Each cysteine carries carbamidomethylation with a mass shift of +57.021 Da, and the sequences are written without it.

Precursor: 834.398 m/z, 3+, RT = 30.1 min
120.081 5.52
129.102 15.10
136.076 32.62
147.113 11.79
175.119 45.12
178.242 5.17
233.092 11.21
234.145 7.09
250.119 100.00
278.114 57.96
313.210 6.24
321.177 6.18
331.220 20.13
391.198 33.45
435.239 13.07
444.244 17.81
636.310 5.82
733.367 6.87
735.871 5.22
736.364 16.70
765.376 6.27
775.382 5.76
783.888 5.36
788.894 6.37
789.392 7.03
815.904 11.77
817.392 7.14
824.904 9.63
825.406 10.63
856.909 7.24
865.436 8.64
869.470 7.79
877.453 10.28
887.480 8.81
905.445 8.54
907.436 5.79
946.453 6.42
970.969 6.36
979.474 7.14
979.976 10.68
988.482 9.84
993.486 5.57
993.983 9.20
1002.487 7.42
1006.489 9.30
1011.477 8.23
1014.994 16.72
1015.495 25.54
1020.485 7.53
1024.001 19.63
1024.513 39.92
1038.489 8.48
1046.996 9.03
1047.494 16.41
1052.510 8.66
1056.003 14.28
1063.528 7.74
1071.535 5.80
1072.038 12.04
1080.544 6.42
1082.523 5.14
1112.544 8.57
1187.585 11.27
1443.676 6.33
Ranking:
1) NYIANNVM[Oxidation]TYGEIDSRPTDRR 0.90
Mods: oxidation on M8; Molecular formula: C104H165N33O37S; Calculated monoisotopic mass: 2500.1765 Da; Bond coverage: 7 of 20; Observed mass: 2500.172 Da; Order not fixed by the main ion series: N1-Y2, N5-V7, M8-D14, S15-D19
Peak identities: 175.119 is y1, 331.220 is y2, 887.480 is y7, 444.244 is y7^2+, 856.909 is y14^2+, 1020.485 is y17^2+, 1056.003 is y18^2+, 1112.544 is y19^2+, 278.114 is b2, 391.198 is b3, 789.392 is b7, 313.210 is y2-H2O, 869.470 is y7-H2O, 435.239 is y7-H2O^2+, 824.904 is y14-CH4SO^2+, 988.482 is y17-CH4SO^2+, 1011.477 is y17-H2O^2+, 1024.001 is y18-CH4SO^2+, 1046.996 is y18-H2O^2+, 1047.494 is y18-NH3^2+, 1080.544 is y19-CH4SO^2+, 250.119 is a2, 136.076 is Imm-Y, 825.406 is y14-CH4SO^2+ 13C

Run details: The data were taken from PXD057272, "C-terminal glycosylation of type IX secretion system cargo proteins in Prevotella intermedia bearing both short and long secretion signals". The sample analysed here came from Prevotella intermedia ATCC 25611 = DSM 20706. The sample: strain: ATCC 25611; medium: brain-heart infusion and tryptic soy broth with hemin, vitamin K and cysteine; time: 24 h growth. The protein sample was treated with trypsin for digestion. Instrument = Orbitrap Fusion Lumos.